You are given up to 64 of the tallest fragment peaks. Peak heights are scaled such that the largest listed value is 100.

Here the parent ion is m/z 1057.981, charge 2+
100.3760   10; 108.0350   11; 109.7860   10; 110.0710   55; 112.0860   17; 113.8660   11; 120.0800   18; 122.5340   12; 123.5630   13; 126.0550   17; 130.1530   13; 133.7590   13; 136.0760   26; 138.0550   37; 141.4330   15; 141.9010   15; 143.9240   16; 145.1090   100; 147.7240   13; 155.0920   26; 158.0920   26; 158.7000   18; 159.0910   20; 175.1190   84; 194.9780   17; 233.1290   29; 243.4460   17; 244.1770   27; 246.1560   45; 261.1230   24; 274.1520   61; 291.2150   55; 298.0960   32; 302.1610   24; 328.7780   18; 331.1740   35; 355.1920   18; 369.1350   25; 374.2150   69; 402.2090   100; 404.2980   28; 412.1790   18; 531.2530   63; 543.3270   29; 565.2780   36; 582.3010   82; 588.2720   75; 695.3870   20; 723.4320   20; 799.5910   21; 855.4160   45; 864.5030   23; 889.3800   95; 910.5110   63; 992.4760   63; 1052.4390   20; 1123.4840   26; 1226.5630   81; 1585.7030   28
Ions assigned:
ion	m/z
b(3)	402.2090
intact tag	145.1090
b(7)	889.3800
y(1)	175.1190
y(4)	582.3010
y(9)	1226.5630
b(5)	588.2720
a(3)	374.2150
b(4)	531.2530
y(7)	992.4760
b(1)	274.1520
imm(H)	110.0710
y(6)	855.4160
a(1)	246.1560
y(4)-NH3	565.2780
b(2)	331.1740
int(HC[Carbamidomethyl])	298.0960
int(PY-CO)	233.1290
b(9)	1123.4840
y(1)-NH3	158.0920
imm(Y)	136.0760
int(AHC[Carbamidomethyl])	369.1350
int(PY)	261.1230
b(8)	1052.4390
y(5)	695.3870
imm(W)	159.0910
imm(F)	120.0800
imm(R-NH3)	112.0860
Interpretation: [iTRAQ4plex]-EGAEGWDYAHC[Carbamidomethyl]LPYFR
How sure: 99%
Competing matches: nothing close
Theoretical neutral mass: 2113.9438 Da
Protein's organism: Mus musculus
Neutral mass: 2113.947 Da
Order not shown by the fragments: W6-D7, P13-F15

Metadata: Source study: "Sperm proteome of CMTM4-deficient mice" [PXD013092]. Sampled organism(s): Mus musculus. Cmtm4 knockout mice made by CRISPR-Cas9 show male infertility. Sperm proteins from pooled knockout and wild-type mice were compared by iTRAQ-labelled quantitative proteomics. The protease here was trypsin. The instrument used was Q Exactive.